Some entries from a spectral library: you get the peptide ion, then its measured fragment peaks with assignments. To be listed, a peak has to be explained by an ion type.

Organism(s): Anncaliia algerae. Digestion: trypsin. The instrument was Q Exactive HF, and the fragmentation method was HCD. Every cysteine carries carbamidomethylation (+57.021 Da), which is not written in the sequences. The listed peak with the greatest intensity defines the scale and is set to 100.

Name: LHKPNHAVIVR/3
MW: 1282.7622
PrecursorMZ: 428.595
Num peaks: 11
110.072 89 Imm-H
175.119 100 y1
223.156 30 a2
251.151 59 b2
347.720 24 y6^2+
390.900 25 y10^3+
453.271 43 y8^2+
486.338 65 y4
557.375 55 y5
694.434 23 y6
905.527 39 y8
How sure: 0.99

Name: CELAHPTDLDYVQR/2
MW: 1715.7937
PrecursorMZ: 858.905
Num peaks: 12
110.072 32 Imm-H
175.119 13 y1
235.118 13 int HP
290.081 29 b2
403.168 31 b3
474.203 12 b4
565.311 36 y4
583.267 30 a5
611.261 21 b5
622.309 14 y10^2+
793.423 15 y6
1106.544 100 y9
How sure: 0.99